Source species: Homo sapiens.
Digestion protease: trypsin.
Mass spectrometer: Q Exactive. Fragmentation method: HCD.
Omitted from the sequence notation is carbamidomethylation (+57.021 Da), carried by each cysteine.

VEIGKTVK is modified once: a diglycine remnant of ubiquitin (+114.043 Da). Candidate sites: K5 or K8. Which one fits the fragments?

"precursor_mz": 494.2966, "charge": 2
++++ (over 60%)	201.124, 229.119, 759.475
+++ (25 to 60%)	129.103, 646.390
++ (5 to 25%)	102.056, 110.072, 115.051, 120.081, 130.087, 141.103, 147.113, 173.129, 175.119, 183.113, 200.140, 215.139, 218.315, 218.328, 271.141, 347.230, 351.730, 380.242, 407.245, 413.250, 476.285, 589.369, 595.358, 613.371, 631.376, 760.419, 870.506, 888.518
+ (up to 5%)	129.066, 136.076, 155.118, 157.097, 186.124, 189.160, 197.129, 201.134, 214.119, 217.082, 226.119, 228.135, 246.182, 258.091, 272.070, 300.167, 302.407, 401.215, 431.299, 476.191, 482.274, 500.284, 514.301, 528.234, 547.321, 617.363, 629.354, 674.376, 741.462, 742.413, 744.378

A modification at K5 accounts for y1 at 147.113, y2 at 246.182 and y3 at 347.230, whereas one at K8 does not. VEIGK[GG]TVK, modified at K5.

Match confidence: high
Peak labels: 102.056 [imm E]; 129.103 [y1-H2O]; 130.087 [y1-NH3]; 147.113 [y1]; 201.124 [a2]; 229.119 [b2]; 246.182 [y2]; 300.167 [int(GK[GG])]; 347.230 [y3]; 380.242 [y6^2+]; 401.215 [int(GK[GG]T)]; 413.250 [int(IGK[GG])]; 500.284 [int(GK[GG]TV)]; 514.301 [int(IGK[GG]T)]; 589.369 [y4]; 646.390 [y5]; 741.462 [y6-H2O]; 742.413 [b6]; 759.475 [y6]; 870.506 [y7-H2O]; 888.518 [y7]